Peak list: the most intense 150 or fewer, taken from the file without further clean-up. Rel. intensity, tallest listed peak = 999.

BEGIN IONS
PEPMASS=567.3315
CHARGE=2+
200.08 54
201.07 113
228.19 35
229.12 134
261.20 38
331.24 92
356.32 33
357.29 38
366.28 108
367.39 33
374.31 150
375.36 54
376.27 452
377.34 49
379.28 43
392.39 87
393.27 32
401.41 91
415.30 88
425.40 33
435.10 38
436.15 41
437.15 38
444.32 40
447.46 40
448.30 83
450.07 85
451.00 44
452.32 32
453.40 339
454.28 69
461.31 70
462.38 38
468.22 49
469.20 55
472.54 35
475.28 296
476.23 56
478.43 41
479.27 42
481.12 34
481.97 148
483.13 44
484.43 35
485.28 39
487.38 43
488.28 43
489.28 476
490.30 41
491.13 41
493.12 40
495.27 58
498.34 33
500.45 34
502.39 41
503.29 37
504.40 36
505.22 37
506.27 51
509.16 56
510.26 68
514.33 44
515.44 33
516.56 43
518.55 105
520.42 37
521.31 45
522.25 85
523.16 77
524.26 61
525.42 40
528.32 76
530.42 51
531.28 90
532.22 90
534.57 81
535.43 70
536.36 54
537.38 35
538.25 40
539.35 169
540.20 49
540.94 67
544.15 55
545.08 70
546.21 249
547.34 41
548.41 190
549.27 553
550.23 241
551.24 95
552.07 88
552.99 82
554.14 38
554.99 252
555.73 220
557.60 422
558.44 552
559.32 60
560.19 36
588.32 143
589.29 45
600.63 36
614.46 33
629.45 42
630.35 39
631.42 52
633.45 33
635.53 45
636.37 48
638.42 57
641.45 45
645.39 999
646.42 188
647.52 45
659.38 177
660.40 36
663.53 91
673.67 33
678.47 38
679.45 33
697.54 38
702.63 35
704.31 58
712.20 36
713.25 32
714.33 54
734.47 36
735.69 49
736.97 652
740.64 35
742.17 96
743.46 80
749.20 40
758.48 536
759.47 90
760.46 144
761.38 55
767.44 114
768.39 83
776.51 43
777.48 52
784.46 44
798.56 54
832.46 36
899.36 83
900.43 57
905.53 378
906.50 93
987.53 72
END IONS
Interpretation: DLFLGLTNLK [0.99]
Molecular formula: C53H88N12O15
Calculated monoisotopic mass: 1132.6492 Da
Error: -0.7 ppm
Share of listed intensity explained: 41%
Bonds covered: 7 of 9
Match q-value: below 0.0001
Species: Magallana gigas
Interpreted peaks:
  645.39 y6
  558.44 p-18^2
  758.48 y7
  489.28 b4
  376.27 b3
  905.53 y8
  453.40 y8^2
  475.28 y4
  546.21 b5
  646.42 y6 M+1
  659.38 b6
  374.31 y3
  760.46 b7
  588.32 y5
  229.12 b2
  201.07 a2
  906.50 y8 M+1
  759.47 y7 M+1
  528.32 b5-18
  987.53 b9
  461.31 a4
  476.23 y4 M+1
  761.38 b7 M+1
  375.36 y3 M+1
  377.34 b3 M+1
  589.29 y5 M+1
  547.34 b5 M+1
  490.30 b4 M+1
  660.40 b6 M+1

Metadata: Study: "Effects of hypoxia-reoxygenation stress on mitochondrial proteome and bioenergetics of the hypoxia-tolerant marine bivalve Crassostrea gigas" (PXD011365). The sample originates from Magallana gigas. Recorded for this sample: material: gill mitochondria; extract: phosphoprotein-enriched mitochondrial proteins. Proteins were subjected to digestion with trypsin. Fragments were measured at unit resolution, so match them within 0.5 m/z.